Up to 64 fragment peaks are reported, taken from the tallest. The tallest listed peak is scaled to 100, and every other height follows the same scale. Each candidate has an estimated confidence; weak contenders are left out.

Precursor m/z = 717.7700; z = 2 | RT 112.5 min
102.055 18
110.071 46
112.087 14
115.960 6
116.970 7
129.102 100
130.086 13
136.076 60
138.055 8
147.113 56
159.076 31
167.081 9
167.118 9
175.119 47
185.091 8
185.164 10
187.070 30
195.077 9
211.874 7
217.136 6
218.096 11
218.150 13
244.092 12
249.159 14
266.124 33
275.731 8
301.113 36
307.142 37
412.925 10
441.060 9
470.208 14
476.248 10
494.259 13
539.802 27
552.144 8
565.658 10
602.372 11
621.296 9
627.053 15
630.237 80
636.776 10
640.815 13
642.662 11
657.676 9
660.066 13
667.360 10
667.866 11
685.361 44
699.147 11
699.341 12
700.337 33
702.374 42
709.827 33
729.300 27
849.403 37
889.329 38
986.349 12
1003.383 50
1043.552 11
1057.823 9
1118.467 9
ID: GENMNC[+57.0215]VC[+57.0215]YC[+57.0215]K, very high, 99%
Monoisotopic mass: 1433.5196 Da | Precursor mass error: +4.1 ppm | Explained intensity: 46% | Source protein: Intraflagellar transport protein 140 homolog (IFT140, Q96RY7) | Protein positions: 324-334 | Protein's organism: Homo sapiens
Fragment ions:
- 102.055: Imm-E
- 129.102: y1-H2O+
- 130.086: y1-NH3+
- 136.076: Imm-Y
- 147.113: y1+
- 159.076: a2+
- 187.070: b2+
- 301.113: b3+
- 307.142: y2+
- 470.208: y3+
- 630.237: y4+
- 729.300: y5+
- 889.329: y6+
- 986.349: y7-NH3+
- 1003.383: y7+

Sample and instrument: Organism: Homo sapiens. Protease: trypsin. Fragmented using HCD.